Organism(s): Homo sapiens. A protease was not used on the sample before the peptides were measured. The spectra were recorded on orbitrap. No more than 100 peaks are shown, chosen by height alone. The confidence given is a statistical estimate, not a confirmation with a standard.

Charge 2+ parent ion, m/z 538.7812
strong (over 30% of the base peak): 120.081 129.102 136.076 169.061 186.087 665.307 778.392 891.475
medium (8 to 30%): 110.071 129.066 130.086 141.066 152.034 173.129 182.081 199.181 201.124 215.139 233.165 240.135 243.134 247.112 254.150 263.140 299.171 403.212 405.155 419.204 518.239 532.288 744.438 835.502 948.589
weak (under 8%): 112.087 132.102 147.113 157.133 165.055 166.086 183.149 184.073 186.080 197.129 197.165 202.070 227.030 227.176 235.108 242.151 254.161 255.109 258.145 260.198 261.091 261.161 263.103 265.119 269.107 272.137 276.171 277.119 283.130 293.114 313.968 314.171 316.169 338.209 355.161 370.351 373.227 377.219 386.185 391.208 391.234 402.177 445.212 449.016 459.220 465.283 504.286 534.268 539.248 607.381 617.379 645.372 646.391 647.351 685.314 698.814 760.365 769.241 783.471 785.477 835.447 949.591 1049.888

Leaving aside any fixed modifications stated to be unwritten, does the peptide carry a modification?
No, nothing to report.

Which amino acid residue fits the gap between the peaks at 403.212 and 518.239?
Difference 115.027, in line with aspartate (D) (residue mass 115.027).

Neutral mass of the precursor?
1075.548 Da, which is the difference m/z − 1.00728 multiplied by 2.

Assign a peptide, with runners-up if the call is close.
GQLLFDRPM
Conf.: high, 99%

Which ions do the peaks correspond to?
imm. R-17 112.087 | imm. F 120.081 | b2-17 169.061 | b2 186.087 | internal LL-28 199.181 | internal LL 227.176 | internal LF-28 233.165 | internal FD-28 235.108 | internal QL 242.151 | y2 247.112 | internal RP 254.161 | internal LF 261.161 | internal FD 263.103 | internal DR 272.137 | b3 299.171 | y3-17 386.185 | y3 403.212 | internal FDR 419.204 | y4 518.239 | internal LFDR 532.288 | y5 665.307 | y6 778.392 | y7 891.475